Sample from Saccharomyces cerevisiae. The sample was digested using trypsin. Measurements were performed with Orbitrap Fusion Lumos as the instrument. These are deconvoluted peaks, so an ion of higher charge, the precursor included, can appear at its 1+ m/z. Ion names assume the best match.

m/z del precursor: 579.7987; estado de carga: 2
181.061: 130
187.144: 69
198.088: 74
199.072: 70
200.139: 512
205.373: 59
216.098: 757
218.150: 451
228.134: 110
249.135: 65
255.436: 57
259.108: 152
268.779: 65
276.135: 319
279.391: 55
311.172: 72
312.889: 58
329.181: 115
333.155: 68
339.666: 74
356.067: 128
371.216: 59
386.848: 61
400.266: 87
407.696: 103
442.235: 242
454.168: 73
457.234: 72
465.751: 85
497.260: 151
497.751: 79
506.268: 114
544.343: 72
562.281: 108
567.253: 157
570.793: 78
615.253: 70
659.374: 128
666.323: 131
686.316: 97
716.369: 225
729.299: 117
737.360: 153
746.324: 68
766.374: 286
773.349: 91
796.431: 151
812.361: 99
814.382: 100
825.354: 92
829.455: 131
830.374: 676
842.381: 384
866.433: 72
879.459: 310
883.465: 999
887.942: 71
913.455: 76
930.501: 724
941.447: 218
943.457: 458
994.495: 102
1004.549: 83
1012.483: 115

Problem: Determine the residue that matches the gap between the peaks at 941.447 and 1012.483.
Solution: Peak-to-peak difference 71.036; matches alanine (A), residue mass 71.037.

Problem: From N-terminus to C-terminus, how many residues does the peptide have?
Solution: It contains 10 residues.

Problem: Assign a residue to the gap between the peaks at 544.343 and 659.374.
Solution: The gap is 115.031, which matches aspartate (D), residue mass 115.027.

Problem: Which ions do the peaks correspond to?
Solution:
- y2, 218.150
- y5, 544.343
- y6, 659.374
- y7, 796.431
- y8, 883.465
- y8^2, 442.235
- y9^2, 506.268
- b2, 276.135
- b5, 615.253
- b6, 729.299
- b7, 842.381
- b8, 941.447
- b9, 1012.483
- y2-18, 200.139
- y8-17, 866.433
- y9-17, 994.495
- y9-18^2, 497.260
- b2-17, 259.108
- b7-17, 825.354
- a7, 814.382
- a8, 913.455
- precursor-18^2, 570.793
- internal SHDN, 454.168

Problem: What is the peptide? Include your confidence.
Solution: {"FQSHDNLVAK": "99%"}